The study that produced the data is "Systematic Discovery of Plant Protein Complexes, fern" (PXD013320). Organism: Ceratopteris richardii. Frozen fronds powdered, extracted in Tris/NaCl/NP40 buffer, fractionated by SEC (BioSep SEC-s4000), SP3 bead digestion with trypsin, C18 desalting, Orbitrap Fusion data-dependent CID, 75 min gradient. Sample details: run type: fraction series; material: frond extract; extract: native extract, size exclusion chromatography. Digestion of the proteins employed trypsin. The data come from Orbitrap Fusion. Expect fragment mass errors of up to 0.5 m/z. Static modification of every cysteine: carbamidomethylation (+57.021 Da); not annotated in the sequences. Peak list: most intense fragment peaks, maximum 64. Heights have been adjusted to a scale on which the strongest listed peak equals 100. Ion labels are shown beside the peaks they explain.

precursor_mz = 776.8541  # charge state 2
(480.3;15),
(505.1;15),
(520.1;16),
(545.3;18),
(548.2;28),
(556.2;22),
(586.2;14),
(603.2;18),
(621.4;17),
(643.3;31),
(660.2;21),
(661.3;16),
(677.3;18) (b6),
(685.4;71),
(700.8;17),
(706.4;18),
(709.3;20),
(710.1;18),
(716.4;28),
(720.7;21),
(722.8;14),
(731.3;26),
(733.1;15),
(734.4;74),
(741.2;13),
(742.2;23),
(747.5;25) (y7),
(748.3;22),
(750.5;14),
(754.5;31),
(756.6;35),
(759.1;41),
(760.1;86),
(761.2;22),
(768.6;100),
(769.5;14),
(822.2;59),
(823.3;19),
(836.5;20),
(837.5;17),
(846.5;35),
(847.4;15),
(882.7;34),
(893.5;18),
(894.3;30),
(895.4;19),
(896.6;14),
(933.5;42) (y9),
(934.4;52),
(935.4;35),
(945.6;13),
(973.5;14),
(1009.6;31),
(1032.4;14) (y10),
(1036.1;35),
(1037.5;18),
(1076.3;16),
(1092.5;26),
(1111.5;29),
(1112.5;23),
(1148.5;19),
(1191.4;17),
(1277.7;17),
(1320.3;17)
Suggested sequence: FEEDVGEDGIVESK (confidence 0.90)
Mods: none; Elemental formula: C66H101N15O28; Precursor mass error: -0.3 ppm; Matched intensity: 6%; Bonds covered: 4 of 13; From protein: Translation initiation factor IF-3 (KP509_07G007000, A0A8T2UDW1); Protein positions: 258-271; Protein's organism: Ceratopteris richardii; Residues the ladder does not order: F1-D4, D8-K14